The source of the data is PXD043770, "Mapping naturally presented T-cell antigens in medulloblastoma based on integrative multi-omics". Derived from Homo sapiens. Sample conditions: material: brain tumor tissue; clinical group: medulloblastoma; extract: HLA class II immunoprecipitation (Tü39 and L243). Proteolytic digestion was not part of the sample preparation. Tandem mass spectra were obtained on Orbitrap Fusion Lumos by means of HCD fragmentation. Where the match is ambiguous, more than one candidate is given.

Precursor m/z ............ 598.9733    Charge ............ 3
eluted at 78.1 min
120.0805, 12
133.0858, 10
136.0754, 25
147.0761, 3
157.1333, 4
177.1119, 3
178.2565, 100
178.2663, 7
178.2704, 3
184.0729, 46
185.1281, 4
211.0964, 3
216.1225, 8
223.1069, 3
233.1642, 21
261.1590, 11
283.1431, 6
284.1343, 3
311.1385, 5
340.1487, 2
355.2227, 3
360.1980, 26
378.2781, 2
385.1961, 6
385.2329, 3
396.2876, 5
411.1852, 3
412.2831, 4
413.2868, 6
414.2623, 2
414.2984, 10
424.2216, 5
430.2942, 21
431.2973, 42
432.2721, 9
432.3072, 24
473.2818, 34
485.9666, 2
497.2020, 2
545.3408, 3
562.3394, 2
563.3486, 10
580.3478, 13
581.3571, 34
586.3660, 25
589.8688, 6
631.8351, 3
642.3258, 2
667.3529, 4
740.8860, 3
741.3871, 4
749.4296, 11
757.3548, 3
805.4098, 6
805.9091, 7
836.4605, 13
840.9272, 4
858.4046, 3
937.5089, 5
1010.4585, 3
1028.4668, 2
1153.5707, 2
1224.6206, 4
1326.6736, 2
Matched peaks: 120.0805 [Imm-F], 136.0754 [Imm-Y], 147.0761 [y1], 233.1642 [a2], 261.1590 [b2], 360.1980 [y3], 424.2216 [b3], 473.2818 [y4], 497.2020 [YFAD internal], 586.3660 [y5], 642.3258 [b5], 749.4296 [y6], 757.3548 [b6], 836.4605 [y7], 858.4046 [b7], 937.5089 [y8], 1028.4668 [b9-H2O], 1224.6206 [y11]
Peptide call: FIYFADTTSYLIGRQ
Confidence in the match: 99%
Runners-up: none
Modifications: none
Theoretical neutral mass: 1793.8988 Da
Mass error: -0.4 ppm
Explained intensity: 31%
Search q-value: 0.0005
Source protein: Prolow-density lipoprotein receptor-related protein 1 (LRP1, Q07954)
Organism: Homo sapiens
Neutral mass: 1793.898 Da
Order taken from the database: F1-I2, G13-R14